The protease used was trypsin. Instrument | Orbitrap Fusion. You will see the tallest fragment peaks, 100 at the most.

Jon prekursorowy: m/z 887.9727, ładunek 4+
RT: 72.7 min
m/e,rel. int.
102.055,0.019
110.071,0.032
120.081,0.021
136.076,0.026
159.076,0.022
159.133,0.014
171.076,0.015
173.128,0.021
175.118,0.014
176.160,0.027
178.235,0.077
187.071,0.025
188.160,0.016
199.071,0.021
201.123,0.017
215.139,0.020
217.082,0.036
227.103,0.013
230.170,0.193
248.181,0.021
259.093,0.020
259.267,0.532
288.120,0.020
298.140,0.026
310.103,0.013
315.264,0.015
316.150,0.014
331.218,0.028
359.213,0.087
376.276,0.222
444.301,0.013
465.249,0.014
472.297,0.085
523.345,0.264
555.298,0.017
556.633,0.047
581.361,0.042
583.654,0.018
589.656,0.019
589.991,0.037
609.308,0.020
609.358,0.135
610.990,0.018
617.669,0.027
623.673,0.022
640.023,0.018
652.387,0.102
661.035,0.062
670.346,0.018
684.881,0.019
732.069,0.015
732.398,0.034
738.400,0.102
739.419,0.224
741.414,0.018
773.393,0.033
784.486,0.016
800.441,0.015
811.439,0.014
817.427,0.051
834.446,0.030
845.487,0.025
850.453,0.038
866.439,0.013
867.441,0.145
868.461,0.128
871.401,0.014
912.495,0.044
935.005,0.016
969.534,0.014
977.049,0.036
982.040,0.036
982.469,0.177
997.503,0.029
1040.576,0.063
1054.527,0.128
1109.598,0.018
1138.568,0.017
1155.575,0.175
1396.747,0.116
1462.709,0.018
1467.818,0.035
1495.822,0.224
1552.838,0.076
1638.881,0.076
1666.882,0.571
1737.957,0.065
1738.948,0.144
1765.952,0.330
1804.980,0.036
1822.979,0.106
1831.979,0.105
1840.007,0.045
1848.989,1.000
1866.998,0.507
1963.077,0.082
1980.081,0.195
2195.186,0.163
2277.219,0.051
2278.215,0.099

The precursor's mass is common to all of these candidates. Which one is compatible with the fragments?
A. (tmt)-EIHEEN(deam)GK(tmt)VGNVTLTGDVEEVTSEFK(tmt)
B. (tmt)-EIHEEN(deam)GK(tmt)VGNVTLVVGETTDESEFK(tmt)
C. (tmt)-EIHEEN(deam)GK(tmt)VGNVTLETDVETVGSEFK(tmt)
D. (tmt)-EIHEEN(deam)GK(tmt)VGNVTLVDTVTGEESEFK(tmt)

Pick D, (tmt)-EIHEEN(deam)GK(tmt)VGNVTLVDTVTGEESEFK(tmt). Matches (b and y ions) = 17 for A, 18 for B, 18 for C and 22 for D.

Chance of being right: 99%
Matched peaks:
- 1848.989: b13-H2O
- 1666.882: b11
- 1866.998: b13
- 1765.952: b12
- 523.345: y2
- 1495.822: b9
- 739.419: y4
- 376.276: y1
- 1980.081: b14
- 230.170: tag ion
- 982.469: b6
- 1155.575: y8
- 867.441: b5
- 609.358: b3
- 868.461: y5
- 1054.527: y7
- 1396.747: b8
- 652.387: y3
- 738.400: b4
- 2278.215: b17-NH3
- 359.213: b1
- 472.297: b2
- 1638.881: a11
- 1552.838: b10
- 1737.957: a12
- 2277.219: b17-H2O
- 581.361: a3
- 850.453: y5-H2O
- 982.040: b14-NH3²⁺
- 217.082: DT internal
- 1467.818: a9
- 732.398: b16³⁺ iso1
- 110.071: imm(H)
- 997.503: y6
- 331.218: a1
- 298.140: VDT-H2O internal
- 187.071: GE internal
- 159.076: TG internal
- 199.071: DT-H2O internal
- 173.128: VT-CO internal
- 120.081: imm(F)
- 215.139: TL internal
- 288.120: TGE internal
- 259.093: EE internal
- 102.055: imm(E)
- 201.123: VT internal
- 732.069: b16³⁺
- 316.150: VDT internal
- 444.301: a2